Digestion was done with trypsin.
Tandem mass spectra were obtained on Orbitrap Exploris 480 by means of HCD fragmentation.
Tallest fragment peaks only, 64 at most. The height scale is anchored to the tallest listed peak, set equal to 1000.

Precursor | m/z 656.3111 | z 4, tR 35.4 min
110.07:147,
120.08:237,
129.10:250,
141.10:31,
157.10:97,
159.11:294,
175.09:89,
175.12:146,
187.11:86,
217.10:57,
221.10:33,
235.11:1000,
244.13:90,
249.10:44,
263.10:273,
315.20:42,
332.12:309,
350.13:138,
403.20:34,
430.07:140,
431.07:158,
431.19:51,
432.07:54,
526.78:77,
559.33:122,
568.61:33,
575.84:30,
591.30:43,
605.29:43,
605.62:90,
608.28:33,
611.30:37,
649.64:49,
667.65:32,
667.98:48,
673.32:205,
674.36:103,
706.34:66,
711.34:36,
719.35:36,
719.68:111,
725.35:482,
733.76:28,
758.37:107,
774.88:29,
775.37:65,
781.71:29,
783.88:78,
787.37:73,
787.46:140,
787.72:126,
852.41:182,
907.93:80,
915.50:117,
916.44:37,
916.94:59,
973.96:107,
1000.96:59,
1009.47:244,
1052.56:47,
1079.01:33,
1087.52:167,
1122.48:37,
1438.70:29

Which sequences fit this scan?
DFSVGVADQHQQEEHQLDQQKR 0.99

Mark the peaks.
175.12 y1
559.33 y4
674.36 y5
915.50 y7
1052.56 y8
526.78 y8^2
591.30 y9^2
1438.70 y11
783.88 y12^2
852.41 y13^2
568.61 y13^3
916.44 y14^2
611.30 y14^3
973.96 y15^2
649.64 y15^3
1009.47 y16^2
673.32 y16^3
706.34 y17^3
1087.52 y18^2
725.35 y18^3
758.37 y19^3
263.10 b2
350.13 b3
605.29 b6
711.34 y11-NH3^2
774.88 y12-H2O^2
775.37 y12-NH3^2
907.93 y14-NH3^2
1000.96 y16-NH3^2
1079.01 y18-NH3^2
332.12 b3-H2O
431.19 b4-H2O
235.11 a2
129.10 internal VG-CO
157.10 internal VG
159.11 internal SV-CO
187.11 internal SV
244.13 internal SVG
110.07 immonium H
120.08 immonium F
916.94 y14^2+i

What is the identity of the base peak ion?
Peak m/z 235.11 -> a2: the first 2 residues (DF), charge 1+, minus CO.

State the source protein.
Late embryogenesis abundant protein ECP63-like domain-containing protein (LOC100786618, I1L957, Glycine max), residues 32 to 53.

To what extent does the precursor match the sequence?
That is an error of -2.5 ppm, since the calculated m/z is 656.3127.

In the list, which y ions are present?
y1, y4, y5, y7, y8, y9, y11, y12, y13, y14, y15, y16, y17, y18 and y19.